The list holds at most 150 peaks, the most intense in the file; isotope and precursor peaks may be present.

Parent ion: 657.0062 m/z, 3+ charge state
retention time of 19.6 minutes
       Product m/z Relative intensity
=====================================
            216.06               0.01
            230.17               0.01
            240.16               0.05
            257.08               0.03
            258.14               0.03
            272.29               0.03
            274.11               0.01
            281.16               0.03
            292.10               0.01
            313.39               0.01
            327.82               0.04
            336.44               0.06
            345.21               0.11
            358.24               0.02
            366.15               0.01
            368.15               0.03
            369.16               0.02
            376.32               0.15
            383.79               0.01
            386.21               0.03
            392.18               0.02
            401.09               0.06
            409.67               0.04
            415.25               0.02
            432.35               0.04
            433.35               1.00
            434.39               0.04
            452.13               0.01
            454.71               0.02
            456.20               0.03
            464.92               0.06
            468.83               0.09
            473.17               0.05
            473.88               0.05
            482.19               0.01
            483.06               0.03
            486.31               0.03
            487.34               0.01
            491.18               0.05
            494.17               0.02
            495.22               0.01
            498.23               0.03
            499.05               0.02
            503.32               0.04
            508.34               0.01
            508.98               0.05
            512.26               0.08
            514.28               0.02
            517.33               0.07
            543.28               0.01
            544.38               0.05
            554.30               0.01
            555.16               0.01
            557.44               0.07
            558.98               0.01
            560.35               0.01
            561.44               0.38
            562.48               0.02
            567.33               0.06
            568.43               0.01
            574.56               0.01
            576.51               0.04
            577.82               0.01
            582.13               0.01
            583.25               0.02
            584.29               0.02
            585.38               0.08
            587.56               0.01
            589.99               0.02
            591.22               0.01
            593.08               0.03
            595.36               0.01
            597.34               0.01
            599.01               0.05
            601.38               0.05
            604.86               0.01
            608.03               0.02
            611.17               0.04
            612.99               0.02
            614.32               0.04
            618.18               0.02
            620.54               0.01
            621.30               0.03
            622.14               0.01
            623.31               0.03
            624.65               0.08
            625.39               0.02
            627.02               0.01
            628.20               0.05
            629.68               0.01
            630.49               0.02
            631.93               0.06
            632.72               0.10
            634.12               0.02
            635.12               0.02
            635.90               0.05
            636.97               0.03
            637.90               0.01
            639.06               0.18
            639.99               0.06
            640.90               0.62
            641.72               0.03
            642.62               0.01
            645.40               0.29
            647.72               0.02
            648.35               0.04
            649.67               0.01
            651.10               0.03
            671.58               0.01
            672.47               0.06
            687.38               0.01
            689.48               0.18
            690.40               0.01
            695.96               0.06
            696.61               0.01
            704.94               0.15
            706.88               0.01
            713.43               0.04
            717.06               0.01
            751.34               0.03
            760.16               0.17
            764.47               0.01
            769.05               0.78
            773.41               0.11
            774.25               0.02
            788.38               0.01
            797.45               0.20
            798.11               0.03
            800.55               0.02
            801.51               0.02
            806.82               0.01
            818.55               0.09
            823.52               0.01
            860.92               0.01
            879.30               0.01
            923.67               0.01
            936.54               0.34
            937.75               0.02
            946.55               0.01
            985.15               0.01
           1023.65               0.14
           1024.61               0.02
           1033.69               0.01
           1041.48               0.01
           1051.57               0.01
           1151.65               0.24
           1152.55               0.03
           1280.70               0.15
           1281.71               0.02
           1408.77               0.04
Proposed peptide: (+229.16)-QQATDYSQEQQGK(+229.16)
How sure: 99%
Chemical formula: C77[13C]8H135N21[15N]2O30
Monoisotopic mass: 1967.9954 Da
Error: +0.7 ppm
Intensity explained: 63%
Measured neutral mass: 1967.997 Da
Residues the ladder does not order: Q1-Q2, T4-D5
Fragment annotation: 433.35 [y2], 769.05 [b11^2], 640.90 [b9^2], 561.44 [y3], 936.54 [b6], 1151.65 [b8], 797.45 [b12^2 or y12-H2O^2], 689.48 [y4], 760.16 [b11-H2O^2], 1280.70 [b9], 376.32 [y1], 704.94 [b10^2], 1023.65 [b7], 345.21 [y4^2], 773.41 [b5], 468.83 [b6^2], 818.55 [y5], 512.26 [b7^2], 517.33 [y7^2], 557.44 [b3], 672.47 [y4-NH3], 599.01 [y8^2], 473.88 [y6^2], 544.38 [y3-NH3], 1408.77 [b10], 576.51 [b8^2], 434.39 [y2 isotope], 486.31 [b2], 1152.55 [b8 isotope], 1281.71 [b9 isotope], 1024.61 [b7 isotope], 801.51 [y5-NH3], 562.48 [y3 isotope], 774.25 [b5 isotope], 690.40 [y4 isotope], 487.34 [b2 isotope]

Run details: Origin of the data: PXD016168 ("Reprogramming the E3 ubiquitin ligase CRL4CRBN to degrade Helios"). Taxon: Homo sapiens. Experimental condition: run type: fraction series; strain: Jurkat; material: cells; health: T-cell acute lymphoblastic leukemia cell line; time: 4 hours; tmt channels: vehicle (DMSO) x3, ALV1 1 µM, ALV2 1 µM; fraction: 18. Digestion was done with trypsin. Fragmentation was carried out by CID, with Orbitrap Fusion Lumos as the instrument. Expect fragment mass errors of up to 0.5 m/z.